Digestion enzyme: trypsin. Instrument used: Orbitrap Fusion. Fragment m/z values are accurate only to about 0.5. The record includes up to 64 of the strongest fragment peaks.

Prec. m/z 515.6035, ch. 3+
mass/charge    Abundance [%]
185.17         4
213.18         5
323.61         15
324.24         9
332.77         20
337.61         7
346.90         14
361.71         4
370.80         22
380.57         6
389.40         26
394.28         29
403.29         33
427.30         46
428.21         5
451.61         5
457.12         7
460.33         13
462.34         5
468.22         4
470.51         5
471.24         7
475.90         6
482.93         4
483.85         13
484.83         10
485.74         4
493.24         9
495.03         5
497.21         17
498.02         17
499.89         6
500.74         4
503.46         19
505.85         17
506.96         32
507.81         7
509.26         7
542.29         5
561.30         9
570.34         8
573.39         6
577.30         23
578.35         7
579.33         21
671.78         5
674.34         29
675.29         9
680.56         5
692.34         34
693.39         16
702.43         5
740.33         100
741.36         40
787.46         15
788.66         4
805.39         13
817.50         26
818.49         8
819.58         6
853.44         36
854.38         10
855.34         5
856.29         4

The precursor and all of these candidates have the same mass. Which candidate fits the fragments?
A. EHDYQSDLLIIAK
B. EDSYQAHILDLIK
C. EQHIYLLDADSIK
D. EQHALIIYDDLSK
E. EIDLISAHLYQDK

The answer is D. The counts of b and y ions that match are 4 for A, 1 for B, 7 for C, 14 for D and 4 for E.

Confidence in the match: 99%
Fragment annotation: [(740.33, "y6"), (427.30, "y7++"), (741.36, "y6 M+1"), (853.44, "y7"), (692.34, "b6"), (403.29, "b7++"), (674.34, "b6-H2O"), (394.28, "b7-H2O++"), (577.30, "y5"), (370.80, "y6++"), (579.33, "b5"), (693.39, "b6 M+1"), (787.46, "b7-H2O"), (346.90, "b6++"), (805.39, "b7"), (483.85, "y8++"), (854.38, "y7 M+1"), (561.30, "b5-H2O"), (675.29, "b6-H2O M+1"), (578.35, "y5 M+1"), (542.29, "b9++"), (462.34, "y4")]